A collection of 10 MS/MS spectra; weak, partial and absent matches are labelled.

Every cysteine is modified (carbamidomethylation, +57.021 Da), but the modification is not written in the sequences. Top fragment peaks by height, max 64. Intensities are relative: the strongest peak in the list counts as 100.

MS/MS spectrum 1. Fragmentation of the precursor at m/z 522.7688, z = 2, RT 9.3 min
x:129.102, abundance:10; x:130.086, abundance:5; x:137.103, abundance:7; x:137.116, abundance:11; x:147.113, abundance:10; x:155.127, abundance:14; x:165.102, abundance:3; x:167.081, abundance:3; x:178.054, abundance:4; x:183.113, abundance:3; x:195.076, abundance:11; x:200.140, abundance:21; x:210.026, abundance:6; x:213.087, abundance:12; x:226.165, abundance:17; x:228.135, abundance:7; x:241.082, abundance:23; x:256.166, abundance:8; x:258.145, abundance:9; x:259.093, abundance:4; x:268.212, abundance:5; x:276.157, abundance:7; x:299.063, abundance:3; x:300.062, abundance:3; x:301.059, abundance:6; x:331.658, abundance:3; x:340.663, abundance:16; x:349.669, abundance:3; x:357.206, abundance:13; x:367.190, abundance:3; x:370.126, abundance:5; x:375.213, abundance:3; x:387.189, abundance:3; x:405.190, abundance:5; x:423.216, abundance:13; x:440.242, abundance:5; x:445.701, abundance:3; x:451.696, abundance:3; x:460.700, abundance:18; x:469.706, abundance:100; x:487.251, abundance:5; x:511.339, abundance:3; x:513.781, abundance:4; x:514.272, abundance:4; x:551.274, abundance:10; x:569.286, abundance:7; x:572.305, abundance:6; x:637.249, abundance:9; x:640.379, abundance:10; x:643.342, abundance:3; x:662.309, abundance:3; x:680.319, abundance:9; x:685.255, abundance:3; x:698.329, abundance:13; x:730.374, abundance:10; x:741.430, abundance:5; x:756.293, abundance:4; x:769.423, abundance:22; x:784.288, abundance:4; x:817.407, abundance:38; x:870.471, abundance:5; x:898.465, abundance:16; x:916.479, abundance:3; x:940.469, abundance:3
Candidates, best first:
  NLSSASQATR(+10) (confidence 85%)
  something else (confidence 15%)
Chemical formula: C34[13C]6H71N11[15N]4O17 | Residues whose order the peaks leave open: N1-L2, S6-R10
Peak identities: y5+ at 572.305 | y6+ at 643.342 | y7+ at 730.374 | y8+ at 817.407 | b2+ at 228.135 | a2+ at 200.140

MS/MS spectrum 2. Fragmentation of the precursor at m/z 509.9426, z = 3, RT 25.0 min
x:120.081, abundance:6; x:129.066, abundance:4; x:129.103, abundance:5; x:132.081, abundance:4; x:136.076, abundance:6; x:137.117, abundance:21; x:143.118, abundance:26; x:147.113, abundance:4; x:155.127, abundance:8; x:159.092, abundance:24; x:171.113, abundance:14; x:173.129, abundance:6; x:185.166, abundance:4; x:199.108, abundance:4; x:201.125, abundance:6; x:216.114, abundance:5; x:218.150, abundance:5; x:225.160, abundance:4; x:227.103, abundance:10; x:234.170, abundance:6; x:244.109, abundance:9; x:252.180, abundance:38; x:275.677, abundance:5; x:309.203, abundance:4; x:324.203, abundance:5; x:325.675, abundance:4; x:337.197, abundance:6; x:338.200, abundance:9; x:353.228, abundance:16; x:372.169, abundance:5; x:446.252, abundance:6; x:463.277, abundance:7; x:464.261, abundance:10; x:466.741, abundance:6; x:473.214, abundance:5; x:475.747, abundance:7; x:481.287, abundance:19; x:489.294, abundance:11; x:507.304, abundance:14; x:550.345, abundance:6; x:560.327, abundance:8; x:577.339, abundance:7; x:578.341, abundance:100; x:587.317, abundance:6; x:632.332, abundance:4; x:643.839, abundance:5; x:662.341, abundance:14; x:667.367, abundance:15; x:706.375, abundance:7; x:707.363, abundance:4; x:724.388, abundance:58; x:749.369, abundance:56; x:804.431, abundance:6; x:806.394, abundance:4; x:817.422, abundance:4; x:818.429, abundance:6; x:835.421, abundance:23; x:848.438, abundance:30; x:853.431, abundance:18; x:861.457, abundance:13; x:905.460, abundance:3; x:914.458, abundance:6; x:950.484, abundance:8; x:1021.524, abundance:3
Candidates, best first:
  AGLK(+8)EAPEGWQTPK(+8) (confidence 99%)
Chemical formula: C56[13C]12H106N14[15N]4O21 | Residues whose order the peaks leave open: A1-G2, K4-E5
Peak identities: y1+ at 155.127 | y2+ at 252.180 | y3+ at 353.228 | y4+ at 481.287 | y5+ at 667.367 | y6+ at 724.388 | y7+ at 853.431 | y8+ at 950.484 | y8++ at 475.747 | y9+ at 1021.524 | y11++ at 643.839 | b2+ at 129.066 | b5+ at 507.304 | b6+ at 578.341 | b7++ at 338.200 | b8+ at 804.431 | b9+ at 861.457 | y1-H2O+ at 137.117 | y2-H2O+ at 234.170 | y4-H2O+ at 463.277 | y4-NH3+ at 464.261 | y5-NH3++ at 325.675 | y6-H2O+ at 706.375 | y6-NH3+ at 707.363 | y7-H2O+ at 835.421 | y8-H2O++ at 466.741 | b5-H2O+ at 489.294 | b6-H2O+ at 560.327 | a6+ at 550.345 | GL-CO internal at 143.118 | GL internal at 171.113 | TP internal at 199.108 | GW-CO internal at 216.114 | PE internal at 227.103 | GW internal at 244.109 | K(+8)EA internal at 337.197 | GWQ internal at 372.169 | GWQT internal at 473.214 | W immonium at 159.092

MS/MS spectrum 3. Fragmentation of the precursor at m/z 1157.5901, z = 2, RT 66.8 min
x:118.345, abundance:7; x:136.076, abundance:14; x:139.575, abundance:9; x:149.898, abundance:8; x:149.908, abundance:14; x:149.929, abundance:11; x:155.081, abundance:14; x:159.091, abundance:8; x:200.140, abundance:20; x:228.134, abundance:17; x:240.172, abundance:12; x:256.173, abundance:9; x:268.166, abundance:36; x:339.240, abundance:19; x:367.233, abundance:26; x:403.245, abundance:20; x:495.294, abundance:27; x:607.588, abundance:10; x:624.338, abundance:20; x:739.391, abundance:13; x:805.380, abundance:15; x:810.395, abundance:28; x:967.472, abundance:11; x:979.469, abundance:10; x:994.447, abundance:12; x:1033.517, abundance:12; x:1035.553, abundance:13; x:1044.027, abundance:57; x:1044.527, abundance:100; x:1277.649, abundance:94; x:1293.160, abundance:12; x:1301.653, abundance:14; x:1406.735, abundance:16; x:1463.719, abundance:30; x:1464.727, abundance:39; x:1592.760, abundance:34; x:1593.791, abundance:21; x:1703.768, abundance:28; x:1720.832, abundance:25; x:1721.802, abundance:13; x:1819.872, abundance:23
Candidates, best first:
  NLPGLVQEGEPFSEEATLFTK(+8) (confidence 90%)
Chemical formula: C98[13C]6H160N22[15N]2O35 | Residues whose order the peaks leave open: N1-L2, P3-L5, G9-E10, P11-F12, S13-L18, T20-K21
Peak identities: y2+ at 256.173 | y3+ at 403.245 | y9+ at 1033.517 | y11+ at 1277.649 | y13+ at 1463.719 | y14+ at 1592.760 | y15+ at 1720.832 | y16+ at 1819.872 | y19++ at 1044.027 | b2+ at 228.134 | b5+ at 495.294 | y15-NH3+ at 1703.768 | a2+ at 200.140 | PG internal at 155.081 | LPG internal at 268.166 | PGLV internal at 367.233 | PGLVQE internal at 624.338 | y19++ iso1 at 1044.527 | y13+ iso1 at 1464.727

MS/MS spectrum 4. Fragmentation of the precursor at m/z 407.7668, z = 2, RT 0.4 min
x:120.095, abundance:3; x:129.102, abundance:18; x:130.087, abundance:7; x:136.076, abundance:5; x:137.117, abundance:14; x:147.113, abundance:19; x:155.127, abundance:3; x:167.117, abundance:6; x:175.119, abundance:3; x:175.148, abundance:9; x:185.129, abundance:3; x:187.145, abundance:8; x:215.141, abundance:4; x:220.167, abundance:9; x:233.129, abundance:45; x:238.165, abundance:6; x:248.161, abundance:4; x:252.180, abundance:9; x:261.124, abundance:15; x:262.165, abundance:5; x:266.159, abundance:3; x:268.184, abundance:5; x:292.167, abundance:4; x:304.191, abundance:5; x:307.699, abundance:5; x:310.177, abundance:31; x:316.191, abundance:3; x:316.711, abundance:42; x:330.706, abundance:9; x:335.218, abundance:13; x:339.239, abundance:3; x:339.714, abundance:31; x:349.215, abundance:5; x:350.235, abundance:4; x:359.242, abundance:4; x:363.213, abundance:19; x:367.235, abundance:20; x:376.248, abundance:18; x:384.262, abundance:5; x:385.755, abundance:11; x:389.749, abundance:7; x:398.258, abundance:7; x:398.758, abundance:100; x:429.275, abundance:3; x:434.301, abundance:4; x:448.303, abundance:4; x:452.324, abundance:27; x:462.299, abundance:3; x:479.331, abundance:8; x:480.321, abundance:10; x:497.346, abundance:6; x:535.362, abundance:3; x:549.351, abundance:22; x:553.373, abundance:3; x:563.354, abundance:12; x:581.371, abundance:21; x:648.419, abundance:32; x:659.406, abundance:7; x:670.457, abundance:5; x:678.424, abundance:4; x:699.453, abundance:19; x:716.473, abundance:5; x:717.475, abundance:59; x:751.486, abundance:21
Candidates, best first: not identified

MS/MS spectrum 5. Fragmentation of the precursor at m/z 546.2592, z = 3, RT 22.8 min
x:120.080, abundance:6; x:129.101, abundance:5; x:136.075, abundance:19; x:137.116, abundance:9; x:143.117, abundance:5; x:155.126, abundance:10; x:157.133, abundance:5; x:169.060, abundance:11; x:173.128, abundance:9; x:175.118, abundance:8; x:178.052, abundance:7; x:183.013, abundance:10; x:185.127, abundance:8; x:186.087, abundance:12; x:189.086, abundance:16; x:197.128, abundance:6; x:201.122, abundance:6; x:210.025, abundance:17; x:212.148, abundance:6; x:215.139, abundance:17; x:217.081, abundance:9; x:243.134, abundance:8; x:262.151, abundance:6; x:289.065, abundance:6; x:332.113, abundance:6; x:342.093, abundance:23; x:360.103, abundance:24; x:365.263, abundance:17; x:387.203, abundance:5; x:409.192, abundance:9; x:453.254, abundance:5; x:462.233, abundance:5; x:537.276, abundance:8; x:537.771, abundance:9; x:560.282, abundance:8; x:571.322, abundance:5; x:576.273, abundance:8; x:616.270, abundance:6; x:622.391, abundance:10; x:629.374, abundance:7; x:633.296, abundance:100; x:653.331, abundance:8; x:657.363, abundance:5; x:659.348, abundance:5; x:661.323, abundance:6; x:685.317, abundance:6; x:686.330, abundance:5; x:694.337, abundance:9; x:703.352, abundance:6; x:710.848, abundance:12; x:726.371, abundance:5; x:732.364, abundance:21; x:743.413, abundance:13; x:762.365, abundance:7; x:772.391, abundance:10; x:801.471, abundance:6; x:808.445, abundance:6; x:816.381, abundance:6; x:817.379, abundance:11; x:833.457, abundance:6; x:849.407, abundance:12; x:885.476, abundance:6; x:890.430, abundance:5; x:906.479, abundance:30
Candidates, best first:
  SEDCFILDHGK(+8)DGK(+8) (confidence 80%)
  something else (confidence 20%)
Peak identities: y1+ at 155.126 | y2+ at 212.148 | y6+ at 657.363 | y7+ at 772.391 | y8+ at 885.476 | y11++ at 653.331 | y12++ at 710.848 | b2+ at 217.081 | y1-H2O+ at 137.116 | a2+ at 189.086 | F immonium at 120.080

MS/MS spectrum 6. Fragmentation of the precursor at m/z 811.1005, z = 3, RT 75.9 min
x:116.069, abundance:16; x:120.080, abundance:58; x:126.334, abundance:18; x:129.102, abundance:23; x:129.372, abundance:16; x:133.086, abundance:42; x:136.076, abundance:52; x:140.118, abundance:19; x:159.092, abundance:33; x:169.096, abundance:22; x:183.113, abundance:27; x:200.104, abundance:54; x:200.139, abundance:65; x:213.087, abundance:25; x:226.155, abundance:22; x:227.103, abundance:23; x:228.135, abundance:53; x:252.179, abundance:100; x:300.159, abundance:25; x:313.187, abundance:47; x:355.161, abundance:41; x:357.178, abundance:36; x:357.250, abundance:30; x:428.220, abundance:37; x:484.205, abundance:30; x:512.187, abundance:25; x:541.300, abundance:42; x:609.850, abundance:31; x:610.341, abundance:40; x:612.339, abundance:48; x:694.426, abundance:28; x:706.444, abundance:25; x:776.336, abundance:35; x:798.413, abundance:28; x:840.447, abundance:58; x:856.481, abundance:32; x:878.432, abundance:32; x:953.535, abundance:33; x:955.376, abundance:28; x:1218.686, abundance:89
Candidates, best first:
  NLEALALDLMEPEQAVDLTLPK(+8) (confidence 90%)
Chemical formula: C101[13C]6H179N23[15N]2O36S | Residues whose order the peaks leave open: N1-L2, L7-D8, M10-E11, P12-V16, D17-L20, P21-K22
Peak identities: y2+ at 252.179 | y6+ at 694.426 | y11+ at 1218.686 | y11++ at 609.850 | b2+ at 228.135 | b3+ at 357.178 | b4+ at 428.220 | b5+ at 541.300 | b6+ at 612.339 | b8+ at 840.447 | b9+ at 953.535 | a2+ at 200.139 | QA internal at 200.104 | EP internal at 227.103 | ALD internal at 300.159 | PEQ internal at 355.161 | EPEQ internal at 484.205

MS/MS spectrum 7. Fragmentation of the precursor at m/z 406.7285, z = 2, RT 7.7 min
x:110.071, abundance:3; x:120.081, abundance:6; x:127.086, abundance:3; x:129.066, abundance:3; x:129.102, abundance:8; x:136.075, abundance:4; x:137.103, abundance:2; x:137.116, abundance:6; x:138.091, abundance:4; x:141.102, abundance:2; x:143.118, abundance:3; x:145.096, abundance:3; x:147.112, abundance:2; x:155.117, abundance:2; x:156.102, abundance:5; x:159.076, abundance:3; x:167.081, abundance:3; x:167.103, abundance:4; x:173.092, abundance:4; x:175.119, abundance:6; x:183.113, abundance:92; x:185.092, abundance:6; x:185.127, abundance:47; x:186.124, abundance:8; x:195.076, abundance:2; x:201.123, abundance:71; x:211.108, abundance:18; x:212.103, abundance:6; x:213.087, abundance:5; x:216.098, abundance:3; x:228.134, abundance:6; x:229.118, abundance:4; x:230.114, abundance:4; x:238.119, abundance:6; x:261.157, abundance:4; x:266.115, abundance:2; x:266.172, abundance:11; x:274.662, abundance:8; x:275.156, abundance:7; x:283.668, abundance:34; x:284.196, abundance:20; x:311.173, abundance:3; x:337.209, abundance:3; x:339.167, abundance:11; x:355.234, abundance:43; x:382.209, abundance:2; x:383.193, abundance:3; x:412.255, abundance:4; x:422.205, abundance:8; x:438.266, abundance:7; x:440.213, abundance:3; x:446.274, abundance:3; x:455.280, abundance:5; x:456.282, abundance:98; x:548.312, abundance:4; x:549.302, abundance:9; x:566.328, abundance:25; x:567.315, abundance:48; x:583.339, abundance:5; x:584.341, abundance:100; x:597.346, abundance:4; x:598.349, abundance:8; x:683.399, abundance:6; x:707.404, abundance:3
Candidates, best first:
  EVQTAVR(+10) (confidence 99%)
Chemical formula: C27[13C]6H59N7[15N]4O12 | Residues whose order the peaks leave open: E1-V2
Peak identities: y1+ at 185.127 | y2+ at 284.196 | y3+ at 355.234 | y4+ at 456.282 | y5+ at 584.341 | b2+ at 229.118 | y4-H2O+ at 438.266 | y5-H2O+ at 566.328 | y5-NH3+ at 567.315 | y5-H2O++ at 283.668 | b2-H2O+ at 211.108 | b3-H2O+ at 339.167 | b4-H2O+ at 440.213 | a2+ at 201.123 | TA-CO internal at 145.096 | TA internal at 173.092 | QT-H2O internal at 212.103 | VQ internal at 228.134 | QT internal at 230.114

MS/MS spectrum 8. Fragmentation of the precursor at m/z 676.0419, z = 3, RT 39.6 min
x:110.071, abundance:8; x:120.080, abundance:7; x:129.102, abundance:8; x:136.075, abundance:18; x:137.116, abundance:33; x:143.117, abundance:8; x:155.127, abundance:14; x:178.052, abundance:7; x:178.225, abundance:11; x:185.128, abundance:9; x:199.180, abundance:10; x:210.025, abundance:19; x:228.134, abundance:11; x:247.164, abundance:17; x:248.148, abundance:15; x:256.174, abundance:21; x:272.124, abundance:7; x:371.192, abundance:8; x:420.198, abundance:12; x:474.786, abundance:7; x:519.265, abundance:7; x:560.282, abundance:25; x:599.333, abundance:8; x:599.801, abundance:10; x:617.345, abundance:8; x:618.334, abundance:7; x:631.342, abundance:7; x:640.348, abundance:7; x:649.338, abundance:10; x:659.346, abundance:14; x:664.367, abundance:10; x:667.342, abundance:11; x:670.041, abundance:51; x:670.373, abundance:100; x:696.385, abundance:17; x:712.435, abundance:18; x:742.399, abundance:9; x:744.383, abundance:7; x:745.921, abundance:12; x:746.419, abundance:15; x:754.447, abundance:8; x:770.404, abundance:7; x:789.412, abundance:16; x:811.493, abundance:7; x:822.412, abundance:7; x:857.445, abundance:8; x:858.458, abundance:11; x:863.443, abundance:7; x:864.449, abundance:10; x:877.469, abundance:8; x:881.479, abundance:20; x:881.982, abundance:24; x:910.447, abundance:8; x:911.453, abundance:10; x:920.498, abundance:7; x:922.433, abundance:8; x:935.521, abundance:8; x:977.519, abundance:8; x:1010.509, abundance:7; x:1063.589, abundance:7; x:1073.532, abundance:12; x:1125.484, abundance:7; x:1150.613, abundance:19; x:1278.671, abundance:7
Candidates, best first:
  QK(+8)GDVVLQSDHVIETLTK(+8) (confidence 99%)
Chemical formula: C75[13C]12H148N20[15N]4O30 | Residues whose order the peaks leave open: Q1-K2, G3-V5, I13-L16
Peak identities: y1+ at 155.127 | y2+ at 256.174 | y6+ at 712.435 | y7+ at 811.493 | y8++ at 474.786 | y9+ at 1063.589 | y10+ at 1150.613 | y11+ at 1278.671 | y12++ at 696.385 | y13++ at 745.921 | y16++ at 881.479 | y1-H2O+ at 137.116 | b2-H2O+ at 247.164 | b2-NH3+ at 248.148 | b4-NH3+ at 420.198 | b5-NH3+ at 519.265 | b6-H2O+ at 617.345 | b6-NH3+ at 618.334 | b11-NH3++ at 599.801 | b12-NH3++ at 649.338 | b14-NH3++ at 770.404 | b16-NH3++ at 877.469 | parent-H2O+++ at 670.041 | parent-NH3+++ at 670.373 | GDV internal at 272.124 | GDVV internal at 371.192 | H immonium at 110.071 | y13++ iso1 at 746.419 | y16++ iso1 at 881.982

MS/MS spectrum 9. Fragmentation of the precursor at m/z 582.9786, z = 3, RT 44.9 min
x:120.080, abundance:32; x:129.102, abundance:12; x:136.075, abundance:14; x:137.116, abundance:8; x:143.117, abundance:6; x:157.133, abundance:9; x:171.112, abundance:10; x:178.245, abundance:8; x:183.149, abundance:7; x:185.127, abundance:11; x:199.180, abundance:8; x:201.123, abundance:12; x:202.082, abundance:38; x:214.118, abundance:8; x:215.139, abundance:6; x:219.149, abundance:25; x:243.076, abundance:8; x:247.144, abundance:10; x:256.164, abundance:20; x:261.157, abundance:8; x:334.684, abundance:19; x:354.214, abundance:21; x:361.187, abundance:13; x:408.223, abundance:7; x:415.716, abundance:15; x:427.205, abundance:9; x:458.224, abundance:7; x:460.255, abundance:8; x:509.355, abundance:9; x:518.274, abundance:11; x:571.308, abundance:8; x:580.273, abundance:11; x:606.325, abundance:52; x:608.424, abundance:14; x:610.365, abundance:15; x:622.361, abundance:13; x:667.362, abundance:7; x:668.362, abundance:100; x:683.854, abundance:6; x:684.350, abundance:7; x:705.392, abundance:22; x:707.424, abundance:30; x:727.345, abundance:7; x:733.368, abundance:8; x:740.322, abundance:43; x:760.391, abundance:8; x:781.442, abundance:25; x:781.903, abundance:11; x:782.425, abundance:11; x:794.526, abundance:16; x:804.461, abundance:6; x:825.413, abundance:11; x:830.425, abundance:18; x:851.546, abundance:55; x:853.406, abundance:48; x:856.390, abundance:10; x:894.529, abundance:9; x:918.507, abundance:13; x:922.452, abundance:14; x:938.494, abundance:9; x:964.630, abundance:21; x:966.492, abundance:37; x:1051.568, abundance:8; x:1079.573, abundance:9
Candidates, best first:
  R(+10)DDGTGQLLLPLSDAR(+10) (confidence 99%)
Chemical formula: C60[13C]12H123N15[15N]8O26 | Residues whose order the peaks leave open: R1-Q7, S13-D14
Peak identities: y1+ at 185.127 | y2+ at 256.164 | y4+ at 458.224 | y5+ at 571.308 | y6+ at 668.362 | y6++ at 334.684 | y7+ at 781.442 | y8+ at 894.529 | b7+ at 740.322 | b8+ at 853.406 | b8++ at 427.205 | b9+ at 966.492 | b10+ at 1079.573 | b15++ at 781.903 | a8+ at 825.413 | a9+ at 938.494

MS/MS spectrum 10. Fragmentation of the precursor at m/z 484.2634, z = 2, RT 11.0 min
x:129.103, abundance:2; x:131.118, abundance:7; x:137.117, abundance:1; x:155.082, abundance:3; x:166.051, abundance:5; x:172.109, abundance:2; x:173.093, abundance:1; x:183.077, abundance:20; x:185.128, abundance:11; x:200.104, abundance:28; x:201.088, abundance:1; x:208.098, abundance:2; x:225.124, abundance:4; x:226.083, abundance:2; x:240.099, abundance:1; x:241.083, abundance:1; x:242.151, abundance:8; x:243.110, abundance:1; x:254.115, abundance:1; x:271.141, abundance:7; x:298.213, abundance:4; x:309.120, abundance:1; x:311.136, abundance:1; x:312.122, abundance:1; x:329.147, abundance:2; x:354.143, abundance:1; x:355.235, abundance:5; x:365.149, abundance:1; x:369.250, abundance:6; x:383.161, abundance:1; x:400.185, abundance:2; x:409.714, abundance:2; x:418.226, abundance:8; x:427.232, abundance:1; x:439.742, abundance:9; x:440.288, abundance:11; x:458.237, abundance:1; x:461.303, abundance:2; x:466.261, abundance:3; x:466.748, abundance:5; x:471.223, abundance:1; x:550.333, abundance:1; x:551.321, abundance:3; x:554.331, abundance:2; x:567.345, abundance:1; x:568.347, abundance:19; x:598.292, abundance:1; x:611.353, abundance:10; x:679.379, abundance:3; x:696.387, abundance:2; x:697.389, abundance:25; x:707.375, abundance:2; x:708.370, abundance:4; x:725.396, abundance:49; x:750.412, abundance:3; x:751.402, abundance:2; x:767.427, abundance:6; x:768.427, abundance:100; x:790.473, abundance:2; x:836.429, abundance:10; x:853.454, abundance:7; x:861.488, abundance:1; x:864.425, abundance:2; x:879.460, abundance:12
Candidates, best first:
  AQAEQAALR(+10) (confidence 99%)
Chemical formula: C33[13C]6H68N10[15N]4O14 | Residues whose order the peaks leave open: A1-Q2
Peak identities: y1+ at 185.128 | y2+ at 298.213 | y3+ at 369.250 | y4+ at 440.288 | y5+ at 568.347 | y6+ at 697.389 | y7+ at 768.427 | b2+ at 200.104 | b3+ at 271.141 | b4+ at 400.185 | y5-NH3+ at 551.321 | y6-H2O+ at 679.379 | y7-H2O+ at 750.412 | y7-NH3+ at 751.402 | y8-NH3+ at 879.460 | y8-H2O++ at 439.742 | b2-NH3+ at 183.077 | b3-NH3+ at 254.115 | b4-NH3+ at 383.161 | a2+ at 172.109 | AE-CO internal at 173.093 | AE internal at 201.088 | QAE-H2O internal at 311.136 | QAE internal at 329.147

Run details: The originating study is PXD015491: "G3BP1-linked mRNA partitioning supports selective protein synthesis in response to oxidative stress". organism=Homo sapiens. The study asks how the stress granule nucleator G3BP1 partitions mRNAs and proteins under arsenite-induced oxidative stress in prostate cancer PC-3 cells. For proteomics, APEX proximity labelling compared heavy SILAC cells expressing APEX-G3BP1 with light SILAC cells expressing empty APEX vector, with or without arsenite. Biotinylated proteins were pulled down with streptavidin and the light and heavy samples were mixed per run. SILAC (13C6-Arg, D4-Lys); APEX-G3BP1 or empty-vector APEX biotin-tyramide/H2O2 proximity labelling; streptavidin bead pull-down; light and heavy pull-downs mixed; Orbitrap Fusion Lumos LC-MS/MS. Sample conditions: strain: PC-3; material: cells; extract: streptavidin pull-down of APEX-biotinylated proteins; silac mix: light empty-vector APEX control and heavy APEX-G3BP1. Proteins were cut into peptides with trypsin. Spectra from Orbitrap Fusion Lumos, fragmentation method HCD.